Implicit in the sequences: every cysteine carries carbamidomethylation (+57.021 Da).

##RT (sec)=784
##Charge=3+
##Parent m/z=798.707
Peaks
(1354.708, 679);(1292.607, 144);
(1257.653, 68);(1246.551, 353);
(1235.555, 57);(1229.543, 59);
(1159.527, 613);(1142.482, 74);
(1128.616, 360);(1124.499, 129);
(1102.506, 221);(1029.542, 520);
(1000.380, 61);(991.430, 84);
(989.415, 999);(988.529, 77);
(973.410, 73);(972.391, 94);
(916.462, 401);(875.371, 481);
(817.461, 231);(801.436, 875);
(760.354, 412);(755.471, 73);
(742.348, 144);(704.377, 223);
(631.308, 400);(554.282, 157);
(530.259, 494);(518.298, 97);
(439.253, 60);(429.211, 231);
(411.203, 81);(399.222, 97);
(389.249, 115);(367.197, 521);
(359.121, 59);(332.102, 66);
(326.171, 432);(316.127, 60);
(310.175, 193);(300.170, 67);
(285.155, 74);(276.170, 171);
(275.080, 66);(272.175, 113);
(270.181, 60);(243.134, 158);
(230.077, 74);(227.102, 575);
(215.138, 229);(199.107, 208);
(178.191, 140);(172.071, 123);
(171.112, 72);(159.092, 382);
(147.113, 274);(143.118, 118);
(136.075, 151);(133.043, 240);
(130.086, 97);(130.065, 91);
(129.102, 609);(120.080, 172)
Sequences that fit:
1. FKLEWLGNCSGLNDETYGYK, probability 50%
2. FKLEWLGNCSGINDETYGYK, probability 50%
Observed mass: 2393.099 Da
Identified fragments (best match): 147.113 is y1 | 310.175 is y2 | 367.197 is y3 | 530.259 is y4 | 631.308 is y5 | 760.354 is y6 | 875.371 is y7 | 989.415 is y8 | 1102.506 is y9 | 1159.527 is y10 | 1246.551 is y11 | 276.170 is b2 | 389.249 is b3 | 518.298 is b4 | 704.377 is b5 | 817.461 is b6 | 988.529 is b8 | 1292.607 is b11 | 1124.499 is b19^2 | 129.102 is y1-H2O | 130.086 is y1-NH3 | 742.348 is y6-H2O | 972.391 is y8-NH3 | 1142.482 is y10-NH3 | 1229.543 is y11-NH3 | 143.118 is int(LG-CO) | 171.112 is int(LG) | 172.071 is int(GN) | 215.138 is int(LE-CO) | 230.077 is int(ND) | 243.134 is int(LE) | 272.175 is int(WL-CO) | 275.080 is int(NC) | 285.155 is int(LGN) | 300.170 is int(WL) | 316.127 is int(EW) | 332.102 is int(GNC) | 359.121 is int(NDE) | 411.203 is int(LEW-H2O) | 429.211 is int(LEW) | 120.080 is Imm-F | 133.043 is Imm-C(cam) | 136.075 is Imm-Y | 159.092 is Imm-W

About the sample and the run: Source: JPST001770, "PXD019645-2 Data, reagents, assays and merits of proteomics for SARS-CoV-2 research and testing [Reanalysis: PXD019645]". The proteins had been digested by trypsin. Mass spectrometer: Orbitrap Fusion Lumos.